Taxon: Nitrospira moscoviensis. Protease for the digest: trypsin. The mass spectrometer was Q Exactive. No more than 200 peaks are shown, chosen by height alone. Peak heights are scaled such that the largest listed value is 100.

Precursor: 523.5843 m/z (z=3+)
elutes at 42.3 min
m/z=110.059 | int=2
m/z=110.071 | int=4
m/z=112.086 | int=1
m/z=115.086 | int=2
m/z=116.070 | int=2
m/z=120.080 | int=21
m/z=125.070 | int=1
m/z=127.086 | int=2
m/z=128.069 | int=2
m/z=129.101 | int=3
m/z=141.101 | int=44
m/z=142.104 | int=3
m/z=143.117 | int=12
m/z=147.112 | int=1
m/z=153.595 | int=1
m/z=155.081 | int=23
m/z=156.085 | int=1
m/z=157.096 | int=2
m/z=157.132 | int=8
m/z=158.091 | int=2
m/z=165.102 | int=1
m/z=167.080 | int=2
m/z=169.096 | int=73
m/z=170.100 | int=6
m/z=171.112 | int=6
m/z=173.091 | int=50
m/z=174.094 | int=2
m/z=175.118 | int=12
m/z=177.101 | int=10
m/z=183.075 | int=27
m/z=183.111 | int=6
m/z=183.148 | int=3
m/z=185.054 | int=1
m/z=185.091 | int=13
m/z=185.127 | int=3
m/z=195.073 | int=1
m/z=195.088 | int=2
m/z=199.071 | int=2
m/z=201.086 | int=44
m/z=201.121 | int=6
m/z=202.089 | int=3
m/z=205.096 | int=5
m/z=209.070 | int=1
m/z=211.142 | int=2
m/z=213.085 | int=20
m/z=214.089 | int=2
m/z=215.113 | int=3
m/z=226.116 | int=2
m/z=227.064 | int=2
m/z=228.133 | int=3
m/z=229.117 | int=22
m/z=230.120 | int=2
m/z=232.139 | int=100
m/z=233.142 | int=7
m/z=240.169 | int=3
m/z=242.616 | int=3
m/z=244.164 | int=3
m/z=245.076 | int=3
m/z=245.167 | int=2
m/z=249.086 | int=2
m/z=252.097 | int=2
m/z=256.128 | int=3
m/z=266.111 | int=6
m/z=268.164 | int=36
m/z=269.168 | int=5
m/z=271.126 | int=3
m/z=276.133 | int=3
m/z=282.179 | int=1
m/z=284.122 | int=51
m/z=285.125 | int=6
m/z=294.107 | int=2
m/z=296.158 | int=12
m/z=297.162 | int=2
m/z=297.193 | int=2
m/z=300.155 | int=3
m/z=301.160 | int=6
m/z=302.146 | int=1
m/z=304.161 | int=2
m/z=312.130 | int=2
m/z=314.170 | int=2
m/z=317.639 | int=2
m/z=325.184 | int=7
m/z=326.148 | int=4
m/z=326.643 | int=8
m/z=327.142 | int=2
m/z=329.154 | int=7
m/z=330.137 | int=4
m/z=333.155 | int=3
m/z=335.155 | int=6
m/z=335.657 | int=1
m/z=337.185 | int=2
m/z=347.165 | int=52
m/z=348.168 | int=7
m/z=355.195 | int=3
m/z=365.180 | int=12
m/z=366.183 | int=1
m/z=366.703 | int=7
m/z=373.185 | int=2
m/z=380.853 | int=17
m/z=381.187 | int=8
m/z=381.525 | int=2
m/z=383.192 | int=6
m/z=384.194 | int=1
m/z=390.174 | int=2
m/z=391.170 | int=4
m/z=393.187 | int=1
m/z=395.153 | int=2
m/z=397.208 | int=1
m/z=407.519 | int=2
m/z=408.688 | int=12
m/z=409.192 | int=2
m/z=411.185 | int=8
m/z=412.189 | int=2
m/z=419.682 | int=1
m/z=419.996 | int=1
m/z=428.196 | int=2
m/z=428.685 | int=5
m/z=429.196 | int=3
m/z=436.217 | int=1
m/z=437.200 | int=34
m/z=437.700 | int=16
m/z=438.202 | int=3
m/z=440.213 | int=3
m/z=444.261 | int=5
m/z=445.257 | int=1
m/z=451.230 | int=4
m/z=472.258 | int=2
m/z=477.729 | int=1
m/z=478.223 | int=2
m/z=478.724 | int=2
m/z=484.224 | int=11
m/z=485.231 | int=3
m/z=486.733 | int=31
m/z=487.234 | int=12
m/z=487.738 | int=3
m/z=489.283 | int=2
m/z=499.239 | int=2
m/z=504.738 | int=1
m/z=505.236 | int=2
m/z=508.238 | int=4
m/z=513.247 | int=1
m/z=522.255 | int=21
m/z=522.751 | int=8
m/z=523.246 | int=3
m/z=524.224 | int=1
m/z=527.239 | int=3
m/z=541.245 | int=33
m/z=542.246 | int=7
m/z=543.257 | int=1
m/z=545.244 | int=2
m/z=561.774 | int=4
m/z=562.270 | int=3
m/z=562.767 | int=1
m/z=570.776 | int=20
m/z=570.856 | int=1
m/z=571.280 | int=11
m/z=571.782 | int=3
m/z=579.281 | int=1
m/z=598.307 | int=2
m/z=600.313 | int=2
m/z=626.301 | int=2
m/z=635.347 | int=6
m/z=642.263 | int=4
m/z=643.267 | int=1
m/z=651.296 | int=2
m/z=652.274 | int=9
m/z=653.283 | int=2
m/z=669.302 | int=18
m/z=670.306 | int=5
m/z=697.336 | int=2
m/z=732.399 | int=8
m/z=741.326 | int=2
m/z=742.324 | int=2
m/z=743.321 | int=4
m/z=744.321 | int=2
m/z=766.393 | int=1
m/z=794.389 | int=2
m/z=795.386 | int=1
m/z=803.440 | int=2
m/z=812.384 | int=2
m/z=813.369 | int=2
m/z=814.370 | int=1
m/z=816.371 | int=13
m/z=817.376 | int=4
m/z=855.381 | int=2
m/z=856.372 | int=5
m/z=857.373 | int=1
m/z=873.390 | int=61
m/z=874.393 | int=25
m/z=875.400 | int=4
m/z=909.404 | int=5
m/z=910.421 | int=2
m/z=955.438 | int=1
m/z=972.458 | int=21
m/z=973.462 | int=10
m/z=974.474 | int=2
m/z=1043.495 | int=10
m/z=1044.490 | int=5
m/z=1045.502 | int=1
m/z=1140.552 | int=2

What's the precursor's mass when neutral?
1567.731 Da; that is (m/z − 1.00728) times 3.

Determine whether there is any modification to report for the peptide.
Yes, this peptide carries deamidation on N13.

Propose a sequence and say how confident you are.
EAIDPAVGFQGHN[Deamidated]GR
Confidence in the match: 0.99

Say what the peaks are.
y1+ at 175.118, y2+ at 232.139, y3+ at 347.165, y4+ at 484.224, y4++ at 242.616, y5+ at 541.245, y5++ at 271.126, y6+ at 669.302, y6++ at 335.155, y7+ at 816.371, y7++ at 408.688, y8+ at 873.390, y8++ at 437.200, y9+ at 972.458, y9++ at 486.733, y10+ at 1043.495, y11+ at 1140.552, y11++ at 570.776, b2+ at 201.086, b3+ at 314.170, b4+ at 429.196, y1-NH3+ at 158.091, y2-NH3+ at 215.113, y3-H2O+ at 329.154, y3-NH3+ at 330.137, y6-NH3+ at 652.274, y6-NH3++ at 326.643, y8-NH3+ at 856.372, y8-NH3++ at 428.685, y9-NH3+ at 955.438, y9-NH3++ at 478.223, b2-H2O+ at 183.075, b3-H2O+ at 296.158, b4-H2O+ at 411.185, b5-H2O+ at 508.238, a2+ at 173.091, internal VG-CO at 129.101, internal PA-CO at 141.101, internal AV-CO at 143.117, internal VG at 157.096, internal AI-CO at 157.132, internal PA at 169.096, internal AV at 171.112, internal GF-CO at 177.101, internal DP-CO at 185.091, internal AI at 185.127, internal GH at 195.088, internal ID-CO at 201.121, internal GF at 205.096, internal DP at 213.085, internal AVG at 228.133, internal ID at 229.117, internal PAV at 268.164, internal FQ at 276.133, internal DPA at 284.122, internal AID at 300.155, internal VGF at 304.161, internal PAVG at 325.184, internal GFQ at 333.155, internal DPAV at 383.192, internal GFQG at 390.174, internal AIDP at 397.208, internal PAVGFQ at 600.313, immonium H at 110.071, immonium R-NH3 at 112.086, immonium F at 120.080, internal PA-CO isotope at 142.104, internal PA isotope at 170.100, a2+ isotope at 174.094, b2+ isotope at 202.089, internal DP isotope at 214.089, internal ID isotope at 230.120, y2+ isotope at 233.142, internal PAV isotope at 269.168, internal DPA isotope at 285.125, b3-H2O+ isotope at 297.162, y6-NH3++ isotope at 327.142, y6++ isotope at 335.657, y3+ isotope at 348.168, internal DPAV isotope at 384.194, y7++ isotope at 409.192, b4-H2O+ isotope at 412.189, y8++ isotope at 437.700, y8++ 2nd isotope at 438.202, y9-NH3++ isotope at 478.724, y4+ isotope at 485.231, y9++ isotope at 487.234, y9++ 2nd isotope at 487.738, y5+ isotope at 542.246, y11++ isotope at 571.280, y11++ 2nd isotope at 571.782, y6-NH3+ isotope at 653.283, y6+ isotope at 670.306, y7+ isotope at 817.376, y8-NH3+ isotope at 857.373, y8+ isotope at 874.393, y8+ 2nd isotope at 875.400, y9+ isotope at 973.462, y10+ isotope at 1044.490, y10+ 2nd isotope at 1045.502

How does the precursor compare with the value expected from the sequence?
Theoretical m/z = 523.5866, thus error = -4.4 ppm.

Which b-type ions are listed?
b2, b3 and b4.

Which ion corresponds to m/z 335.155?
Ion y6++ is the peak at m/z 335.155: the last 6 residues (QGHNGR), charge 2+.

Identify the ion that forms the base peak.
m/z 232.139 is identified as y2+, representing the last 2 residues (GR), charge 1+.